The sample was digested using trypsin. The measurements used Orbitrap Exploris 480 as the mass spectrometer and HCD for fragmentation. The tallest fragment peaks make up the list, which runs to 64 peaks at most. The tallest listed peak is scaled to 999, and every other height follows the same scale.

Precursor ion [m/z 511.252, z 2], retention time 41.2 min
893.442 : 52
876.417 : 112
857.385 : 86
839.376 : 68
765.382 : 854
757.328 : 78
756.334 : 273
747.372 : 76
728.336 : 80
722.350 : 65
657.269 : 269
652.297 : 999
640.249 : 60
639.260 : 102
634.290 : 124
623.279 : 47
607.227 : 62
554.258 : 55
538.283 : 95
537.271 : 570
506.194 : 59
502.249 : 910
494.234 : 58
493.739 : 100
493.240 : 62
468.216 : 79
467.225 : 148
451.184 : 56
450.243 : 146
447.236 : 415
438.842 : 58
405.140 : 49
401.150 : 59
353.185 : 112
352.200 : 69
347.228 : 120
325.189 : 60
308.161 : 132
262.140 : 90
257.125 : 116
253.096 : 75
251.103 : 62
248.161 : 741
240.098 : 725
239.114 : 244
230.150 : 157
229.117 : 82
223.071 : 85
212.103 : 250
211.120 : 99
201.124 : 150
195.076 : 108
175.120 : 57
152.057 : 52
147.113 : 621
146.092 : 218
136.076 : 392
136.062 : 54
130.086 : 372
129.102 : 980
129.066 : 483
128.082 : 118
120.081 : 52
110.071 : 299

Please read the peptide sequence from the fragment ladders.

From precursor m/z 511.252 and charge 2+, the neutral mass comes to 1020.489 Da.

y ladder as read from the C-terminus, with water plus a proton (19.018) as the base:
y1 147.113: +128.095 = K
y2 248.161: +101.048 = T
y3 347.228: +99.067 = V
y4 450.243: +103.015 = C
y5 537.271: +87.028 = S
y6 652.297: +115.026 = D
y7 765.382: +113.085 = L/I
y8 893.442: +128.060 = Q
Subtracting the last y ion from MH+: 128.05 = Q

With a calculated mass of 1020.491 Da, QQLDSCVTK is the matched peptide. The masses do not tell L from I, so that choice is not read from the ladders.

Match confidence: high
Peak annotations:
652.30	y6
129.10	y1-H2O
502.25	prec-H2O++
765.38	y7
248.16	y2
240.10	b2-NH3
147.11	y1
537.27	y5
130.09	y1-NH3
756.33	b7-H2O
657.27	b6-H2O
239.11	b2-H2O
230.15	y2-H2O
201.12	internal VT
467.23	b4-H2O
450.24	y4
634.29	y6-H2O
347.23	y3
257.13	b2
876.42	y8-NH3
353.19	b3-NH3
857.39	b8-H2O
229.12	internal LD
747.37	y7-H2O
352.20	b3-H2O
554.26	b5-H2O
893.44	y8